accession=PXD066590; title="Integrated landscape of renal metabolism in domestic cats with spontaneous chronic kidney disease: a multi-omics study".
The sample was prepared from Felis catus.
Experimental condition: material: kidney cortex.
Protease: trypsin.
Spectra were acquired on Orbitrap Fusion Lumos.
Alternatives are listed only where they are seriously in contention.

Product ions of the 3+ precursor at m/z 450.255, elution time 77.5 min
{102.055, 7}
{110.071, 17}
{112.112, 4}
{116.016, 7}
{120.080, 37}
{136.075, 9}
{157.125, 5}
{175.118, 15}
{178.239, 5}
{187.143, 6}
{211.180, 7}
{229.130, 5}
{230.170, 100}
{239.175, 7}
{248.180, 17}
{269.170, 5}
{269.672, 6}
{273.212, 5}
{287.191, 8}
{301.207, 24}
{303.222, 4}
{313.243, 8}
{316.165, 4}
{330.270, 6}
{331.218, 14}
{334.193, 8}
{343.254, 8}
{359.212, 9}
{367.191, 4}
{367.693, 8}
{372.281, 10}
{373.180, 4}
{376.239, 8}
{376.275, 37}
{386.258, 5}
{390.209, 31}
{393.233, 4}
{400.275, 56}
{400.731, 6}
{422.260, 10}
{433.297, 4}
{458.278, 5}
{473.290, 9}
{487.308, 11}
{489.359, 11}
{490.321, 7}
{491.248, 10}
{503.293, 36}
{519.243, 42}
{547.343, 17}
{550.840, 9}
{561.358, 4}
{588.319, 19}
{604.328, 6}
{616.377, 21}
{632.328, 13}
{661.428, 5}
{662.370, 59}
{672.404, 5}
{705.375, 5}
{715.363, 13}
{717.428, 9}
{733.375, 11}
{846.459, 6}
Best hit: (tmt)-EC(cam)LTLLSQR
Reliability: very high, 99%
Modifications: a TMT 6/10/11-plex tag on the N-terminus and carbamidomethylation on C2 | Molecular formula: C54[13C]4H102N15[15N]O18S | Share of listed intensity explained: 40%
Fragment annotation: imm(E) (102.055), y1 (175.118), whole tag (230.170), a1 (331.218), b1 (359.212), y3-NH3 (373.180), y3 (390.209), a2 (491.248), y4 (503.293), b2 (519.243), a3 (604.328), y5 (616.377), b3 (632.328), a4 (705.375), b4-H2O (715.363), y6 (717.428), b4 (733.375), b5 (846.459)